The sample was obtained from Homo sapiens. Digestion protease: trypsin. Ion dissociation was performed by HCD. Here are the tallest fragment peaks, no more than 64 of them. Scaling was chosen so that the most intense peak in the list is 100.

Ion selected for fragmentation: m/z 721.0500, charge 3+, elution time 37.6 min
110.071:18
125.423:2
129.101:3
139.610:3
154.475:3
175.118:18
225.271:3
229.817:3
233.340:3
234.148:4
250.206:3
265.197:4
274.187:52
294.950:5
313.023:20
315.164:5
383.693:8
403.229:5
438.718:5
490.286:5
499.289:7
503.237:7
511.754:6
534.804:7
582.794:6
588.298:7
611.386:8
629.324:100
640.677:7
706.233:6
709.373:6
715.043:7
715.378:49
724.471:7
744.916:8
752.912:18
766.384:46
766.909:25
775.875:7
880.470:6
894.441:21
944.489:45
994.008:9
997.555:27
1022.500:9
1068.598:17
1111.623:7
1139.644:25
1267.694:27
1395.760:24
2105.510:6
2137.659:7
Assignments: 110.071 H immonium, 175.118 y1, 274.187 y2, 315.164 y5 2+, 383.693 y6 2+, 403.229 y3, 438.718 y7-H2O 2+, 490.286 b9-H2O 2+, 499.289 b9 2+, 503.237 y8-NH3 2+, 511.754 y8 2+, 534.804 b10 2+, 582.794 y10 2+, 611.386 b5, 629.324 y5, 715.043 parent-H2O 3+, 715.378 parent-NH3 3+, 724.471 b6, 766.384 y6, 766.909 b14 2+, 775.875 y14 2+, 894.441 y7, 944.489 b17 2+, 994.008 b18 2+, 997.555 b9, 1022.500 y8, 1068.598 b10, 1139.644 b11, 1267.694 b12, 1395.760 b13
Assignment: LERVILGSEAAQQHPEEVR, near certain, 99%
PTMs: none
Elemental formula: C92H153N29O31
Mass error: -0.3 ppm
Bond coverage: 11 of 18
From protein: Dipeptidyl peptidase 3 (DPP3, Q9NY33)
Location: 123-141
Observed mass: 2160.128 Da